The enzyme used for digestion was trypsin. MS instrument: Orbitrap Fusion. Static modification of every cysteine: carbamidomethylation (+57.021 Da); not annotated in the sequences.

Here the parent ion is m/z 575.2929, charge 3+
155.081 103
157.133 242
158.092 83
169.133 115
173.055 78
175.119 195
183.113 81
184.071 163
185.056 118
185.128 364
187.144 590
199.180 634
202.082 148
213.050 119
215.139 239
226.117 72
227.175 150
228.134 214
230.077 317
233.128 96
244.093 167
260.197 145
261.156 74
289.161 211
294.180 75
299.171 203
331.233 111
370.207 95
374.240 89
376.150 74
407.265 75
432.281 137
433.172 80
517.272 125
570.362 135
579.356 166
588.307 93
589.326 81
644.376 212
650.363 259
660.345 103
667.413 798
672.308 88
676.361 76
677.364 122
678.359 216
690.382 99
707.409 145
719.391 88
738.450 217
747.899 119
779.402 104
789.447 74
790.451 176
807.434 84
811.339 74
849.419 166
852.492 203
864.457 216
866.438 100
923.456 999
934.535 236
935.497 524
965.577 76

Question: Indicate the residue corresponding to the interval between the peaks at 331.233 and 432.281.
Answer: The gap comes to 101.048. The residue that fits is threonine (T), residue mass 101.048.

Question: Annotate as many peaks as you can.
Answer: y2 = 260.20 | y3 = 331.23 | y4 = 432.28 | y6 = 707.41 | y9 = 934.54 | y11++ = 589.33 | y13++ = 719.39 | y14++ = 747.90 | b2 = 230.08 | y6-NH3 = 690.38 | b2-NH3 = 213.05 | a2 = 202.08

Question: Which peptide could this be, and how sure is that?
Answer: NDGPYDKGGIQFTALK
Confidence: 99%
Probable second peptide in the scan: TLAGYGAEVLR, 2+, precursor 575.32. Ions: y1 = 175.12 | b2 = 215.14 | y6 = 644.38 | y7 = 807.43 | y8 = 864.46 | y9 = 935.50